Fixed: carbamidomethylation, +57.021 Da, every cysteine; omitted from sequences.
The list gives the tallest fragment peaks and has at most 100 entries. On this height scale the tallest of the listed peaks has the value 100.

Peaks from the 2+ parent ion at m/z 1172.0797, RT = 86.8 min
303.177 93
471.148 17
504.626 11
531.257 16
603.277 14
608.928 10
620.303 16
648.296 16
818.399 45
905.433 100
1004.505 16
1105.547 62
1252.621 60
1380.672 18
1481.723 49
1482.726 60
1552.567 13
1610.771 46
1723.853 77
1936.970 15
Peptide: ASFTNVIETQFTVSGLTEDQR
Probability: 99%
PTMs: none; Molecular formula: C101H159N27O37; Calculated mass: 2342.1390 Da; Bond coverage: 12 of 20; Species: Mus musculus; Order not fixed by the main ion series: A1-T4, N5-V6, G15-L16, T17-D19, Q20-R21
Annotated peaks:
303.177	y2
603.277	b6-NH3
620.303	b6
648.296	y5
818.399	y7
905.433	y8
1004.505	y9
1105.547	y10
1252.621	y11
1380.672	y12
1481.723	y13
1482.726	y13 M+1
1610.771	y14
1723.853	y15
1936.970	y17

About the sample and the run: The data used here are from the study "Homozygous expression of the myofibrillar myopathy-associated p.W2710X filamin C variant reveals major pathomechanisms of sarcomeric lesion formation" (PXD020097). Origin (species): Mus musculus. The study examines homozygous knock-in mice carrying the myofibrillar myopathy-associated filamin C p.W2711X truncation to uncover mechanisms of sarcomeric lesion formation. Type I and type II fibers were laser-microdissected from soleus muscle of homozygous and wild-type mice and compared by label-free spectral-counting proteomics. Conditions of this sample: material: soleus muscle fiber sarcoplasm, laser-microdissected; extract: tryptic digest. Proteolysis: trypsin. The instrument used was Q Exactive.